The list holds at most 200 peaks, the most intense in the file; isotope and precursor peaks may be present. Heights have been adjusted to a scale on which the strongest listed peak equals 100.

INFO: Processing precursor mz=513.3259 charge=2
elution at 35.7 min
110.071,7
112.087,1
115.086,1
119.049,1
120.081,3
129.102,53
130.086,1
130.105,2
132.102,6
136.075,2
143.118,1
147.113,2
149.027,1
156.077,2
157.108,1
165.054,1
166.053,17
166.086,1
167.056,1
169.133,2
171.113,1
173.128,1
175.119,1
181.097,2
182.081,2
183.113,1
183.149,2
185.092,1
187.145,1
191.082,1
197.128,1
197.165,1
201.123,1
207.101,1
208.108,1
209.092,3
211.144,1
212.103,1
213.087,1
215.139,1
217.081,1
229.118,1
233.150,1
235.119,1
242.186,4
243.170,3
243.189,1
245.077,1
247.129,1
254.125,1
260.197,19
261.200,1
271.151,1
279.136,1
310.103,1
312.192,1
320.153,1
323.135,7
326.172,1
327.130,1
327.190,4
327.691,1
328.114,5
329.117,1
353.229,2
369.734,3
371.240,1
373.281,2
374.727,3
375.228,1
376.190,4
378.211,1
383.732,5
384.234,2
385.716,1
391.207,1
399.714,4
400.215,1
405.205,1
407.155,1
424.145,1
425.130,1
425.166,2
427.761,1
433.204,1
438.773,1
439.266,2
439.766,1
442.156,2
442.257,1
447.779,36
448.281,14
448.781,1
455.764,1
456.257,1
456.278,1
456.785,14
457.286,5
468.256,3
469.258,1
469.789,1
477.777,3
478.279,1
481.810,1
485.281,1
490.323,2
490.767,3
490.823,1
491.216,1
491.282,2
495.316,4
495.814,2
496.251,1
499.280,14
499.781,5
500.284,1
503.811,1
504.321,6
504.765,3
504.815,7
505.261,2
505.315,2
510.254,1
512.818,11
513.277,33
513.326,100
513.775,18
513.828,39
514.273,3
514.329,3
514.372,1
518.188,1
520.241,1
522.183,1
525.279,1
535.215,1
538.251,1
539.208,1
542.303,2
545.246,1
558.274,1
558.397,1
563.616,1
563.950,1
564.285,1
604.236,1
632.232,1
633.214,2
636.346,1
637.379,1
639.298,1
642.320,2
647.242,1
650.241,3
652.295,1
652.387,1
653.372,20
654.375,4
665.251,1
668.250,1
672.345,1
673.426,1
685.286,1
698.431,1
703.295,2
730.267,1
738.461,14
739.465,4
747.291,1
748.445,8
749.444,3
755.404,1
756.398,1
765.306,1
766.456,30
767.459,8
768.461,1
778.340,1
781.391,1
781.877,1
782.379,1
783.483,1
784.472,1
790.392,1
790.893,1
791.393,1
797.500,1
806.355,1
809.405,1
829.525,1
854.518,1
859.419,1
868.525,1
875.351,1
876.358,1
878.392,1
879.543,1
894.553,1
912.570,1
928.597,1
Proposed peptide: PVRDGKIKL
Assignment confidence: 99%
Chemical formula: C46H84N14O12 | Explained intensity: 52% | Backbone bonds with an ion: 8 of 8 | Protein match: Lysine-specific demethylase 5B (KDM5B, Q9UGL1) | Protein's organism: Homo sapiens | Neutral mass: 1024.637 Da | Order not shown by the fragments: none
Matched peaks: 513.326 precursor++, 513.828 precursor++ isotope, 447.779 b8++, 766.456 b7, 653.372 b6, 260.197 y2, 738.461 a7, 448.281 b8++ isotope, 748.445 b7-H2O, 767.459 b7 isotope, 504.815 precursor-NH3++, 504.321 precursor-H2O++, 132.102 y1, 383.732 b7++, 242.186 y2-H2O, 739.465 a7 isotope, 654.375 b6 isotope, 327.190 b6++, 243.170 y2-NH3, 514.329 precursor++ 2nd isotope, 374.727 b7-H2O++, 468.256 b4, 749.444 b7-H2O isotope, 439.266 b8-NH3++, 169.133 a2, 505.315 precursor-NH3++ isotope, 373.281 y3, 384.234 b7++ isotope, 353.229 b3, 558.397 y5, 261.200 y2 isotope, 636.346 b6-NH3, 197.128 b2, 448.781 b8++ 2nd isotope, 375.228 b7-H2O++ isotope, 829.525 y7, 112.087 imm R-NH3, 438.773 b8-H2O++, 469.258 b4 isotope, 673.426 y6, 928.597 y8, 525.279 b5, 768.461 b7 2nd isotope, 327.691 b6++ isotope, 439.766 b8-NH3++ isotope, 894.553 b8, 243.189 y2-H2O isotope

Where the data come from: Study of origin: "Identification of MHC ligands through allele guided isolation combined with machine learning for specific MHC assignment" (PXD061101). The analysed material came from Homo sapiens. Conditions of this sample: strain: LP-1; material: cell line MHC class I immunopeptides; extract: sequential acetonitrile elution (mix). Digestion enzyme: none used. Fragment spectra were generated by HCD and measured on Q Exactive.